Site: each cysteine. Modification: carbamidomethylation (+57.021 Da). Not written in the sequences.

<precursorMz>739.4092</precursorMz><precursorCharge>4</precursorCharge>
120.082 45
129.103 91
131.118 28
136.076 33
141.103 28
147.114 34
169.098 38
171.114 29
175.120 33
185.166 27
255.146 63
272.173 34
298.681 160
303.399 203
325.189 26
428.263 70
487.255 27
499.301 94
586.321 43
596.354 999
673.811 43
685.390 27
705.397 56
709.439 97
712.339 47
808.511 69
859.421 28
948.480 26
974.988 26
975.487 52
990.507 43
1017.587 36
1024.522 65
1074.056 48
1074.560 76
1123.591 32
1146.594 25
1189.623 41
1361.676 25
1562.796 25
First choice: SKTAGFIGADQLGDSLKGSDVVVIPAGVPR, 90%
PTMs: none | Elemental formula: C130H216N36O42 | Mass error: +6.9 ppm | Explained intensity: 75% | Bond coverage: 13 of 29 | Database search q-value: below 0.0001 | Protein match: Malate dehydrogenase, mitochondrial (Mdh2, Q9VEB1) | Residues whose order the peaks leave open: S1-I7, G8-D10, Q11-L12, G13-D14, S15-D20, G27-V28
Peak identities:
- y1, 175.120
- y2, 272.173
- y4, 428.263
- y5, 499.301
- y6, 596.354
- y6 2+, 298.681
- y7, 709.439
- y8, 808.511
- b7, 705.397
- b10, 948.480
- b12, 1189.623
- b14, 1361.676
- b20 2+, 974.988
- b21 2+, 1024.522
- b22 2+, 1074.056
- b23 2+, 1123.591
- y2-NH3, 255.146
- int(PA-CO), 141.103
- int(PA), 169.098
- int(IG), 171.114
- int(PAGV), 325.189
- immonium F, 120.082
- b20 2+ isotope, 975.487
- b22 2+ isotope, 1074.560

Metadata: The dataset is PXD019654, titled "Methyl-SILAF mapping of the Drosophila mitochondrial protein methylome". The sample derives from Drosophila melanogaster. Enzyme used for proteolysis: trypsin. Peptides were fragmented with HCD.